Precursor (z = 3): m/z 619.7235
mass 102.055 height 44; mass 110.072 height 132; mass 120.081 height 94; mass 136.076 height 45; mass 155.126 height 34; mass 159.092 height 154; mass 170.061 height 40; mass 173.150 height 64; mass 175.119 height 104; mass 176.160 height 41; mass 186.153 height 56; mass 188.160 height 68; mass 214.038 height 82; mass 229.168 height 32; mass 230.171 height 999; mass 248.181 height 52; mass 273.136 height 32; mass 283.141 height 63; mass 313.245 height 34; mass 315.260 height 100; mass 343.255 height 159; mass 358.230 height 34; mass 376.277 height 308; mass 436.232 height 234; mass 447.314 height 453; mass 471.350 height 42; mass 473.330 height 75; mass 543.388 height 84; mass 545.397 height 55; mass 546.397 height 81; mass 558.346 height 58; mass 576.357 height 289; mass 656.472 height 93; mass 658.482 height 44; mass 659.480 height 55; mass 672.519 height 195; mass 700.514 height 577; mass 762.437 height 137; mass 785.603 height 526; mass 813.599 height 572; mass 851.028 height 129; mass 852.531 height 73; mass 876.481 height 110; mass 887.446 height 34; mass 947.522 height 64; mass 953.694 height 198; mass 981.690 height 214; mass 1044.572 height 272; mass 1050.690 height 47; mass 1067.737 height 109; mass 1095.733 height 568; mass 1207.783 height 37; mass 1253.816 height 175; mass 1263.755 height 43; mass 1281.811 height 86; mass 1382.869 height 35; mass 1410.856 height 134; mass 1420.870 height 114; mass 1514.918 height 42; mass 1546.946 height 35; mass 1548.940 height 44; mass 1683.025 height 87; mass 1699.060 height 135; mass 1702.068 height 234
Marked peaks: intact tag (230.171) | b2 (700.514) | b3 (813.599) | b6 (1095.733) | a3 (785.603) | y2 (447.314) | y1 (376.277) | y3 (576.357) | y7 (1044.572) | b5 (981.690) | a5 (953.694) | a2 (672.519) | a7 (1253.816) | b1 (343.255) | imm(W) (159.092) | y4 (762.437) | b8 (1410.856) | y5 (876.481) | a6 (1067.737) | a1 (315.260) | b7 (1281.811) | y6 (947.522) | int(PAN) (283.141) | y3-H2O (558.346) | imm(E) (102.055) | y9 (1514.918) | int(K(tmt)L) (471.350) | a8 (1382.869)
Proposed peptide: (tmt)-LK(tmt)LPANWEAK(tmt)
Probability correct: 0.99
Precursor error: -0.3 ppm | Explained intensity: 71% | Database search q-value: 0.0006 | Taxon: Homo sapiens | Neutral mass: 1856.149 Da

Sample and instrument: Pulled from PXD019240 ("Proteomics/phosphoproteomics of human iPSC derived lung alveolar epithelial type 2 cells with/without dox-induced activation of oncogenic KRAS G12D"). The biological material was derived from Homo sapiens. Recorded for this sample: strain: iPSC line with NKX2-1 GFP and SFTPC tdTomato reporters; material: iPSC-derived alveolar epithelial type 2 cells; genotype: doxycycline-inducible KRAS G12D in AAVS1; extract: whole proteome; tmt mix: doxycycline vs vehicle. Enzymatic digestion was performed using trypsin. Acquisition was done on Q Exactive HF-X. Multiply charged fragments may be listed at their singly charged m/z, since the data were charge-deconvoluted.